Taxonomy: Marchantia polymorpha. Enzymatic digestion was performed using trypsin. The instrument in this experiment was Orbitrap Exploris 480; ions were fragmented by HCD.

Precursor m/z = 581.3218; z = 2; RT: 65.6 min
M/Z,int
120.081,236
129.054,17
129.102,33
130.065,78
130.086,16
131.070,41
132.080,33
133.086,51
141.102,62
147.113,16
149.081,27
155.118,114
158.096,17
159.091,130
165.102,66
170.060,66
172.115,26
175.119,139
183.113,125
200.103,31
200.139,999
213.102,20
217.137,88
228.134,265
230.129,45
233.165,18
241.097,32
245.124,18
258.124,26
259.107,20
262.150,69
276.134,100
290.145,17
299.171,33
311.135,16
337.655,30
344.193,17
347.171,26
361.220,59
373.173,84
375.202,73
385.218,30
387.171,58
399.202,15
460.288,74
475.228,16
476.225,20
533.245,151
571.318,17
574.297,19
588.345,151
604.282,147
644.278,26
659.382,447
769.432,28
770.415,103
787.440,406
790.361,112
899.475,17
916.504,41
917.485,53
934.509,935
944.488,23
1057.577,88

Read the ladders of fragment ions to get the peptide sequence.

For the precursor at m/z 581.3218 in charge state 2+, the neutral mass is 1160.629 Da.

y series, read from the C-terminus, starting from water plus a proton (19.018):
y1 175.119: +156.101 = R
y2 262.150: +87.031 = S
y3 361.220: +99.070 = V
y4 460.288: +99.068 = V
y5 588.345: +128.057 = Q
y6 659.382: +71.037 = A
y7 787.440: +128.058 = Q
y8 934.509: +147.069 = F
What remains between the final y ion and the whole peptide (MH+)? 227.13 = a gap that may be A + R, or L/I + N, or Q + V (this step gives no order)

Start at 1.007 (a proton) and follow the b series from the N-terminus:
b2 228.134: +227.127 = a gap that may be A + R, or L/I + N, or Q + V (this step gives no order)
b3 375.202: +147.068 = F
b5 574.297: +199.095 = a gap that may be A + Q (this step gives no order)

Partial sequence: <227.127>FQAQVVSR.

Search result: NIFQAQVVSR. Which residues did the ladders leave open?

227.127: NI, 227.127 by calculation
Total: 1160.630 Da calculated, 1160.629 Da from the precursor.

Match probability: 0.99
Explained peaks: 175.119 [y(1)+], 262.150 [y(2)+], 361.220 [y(3)+], 460.288 [y(4)+], 588.345 [y(5)+], 659.382 [y(6)+], 787.440 [y(7)+], 934.509 [y(8)+], 228.134 [b(2)+], 375.202 [b(3)+], 574.297 [b(5)+], 245.124 [y(2)-NH3+], 344.193 [y(3)-NH3+], 571.318 [y(5)-NH3+], 769.432 [y(7)-H2O+], 770.415 [y(7)-NH3+], 385.218 [y(7)-H2O++], 916.504 [y(8)-H2O+], 917.485 [y(8)-NH3+], 200.139 [a(2)+], 200.103 [int(QA)], 276.134 [int(FQ)], 299.171 [int(AQV)], 347.171 [int(FQA)], 475.228 [int(FQAQ)], 120.081 [imm(F)]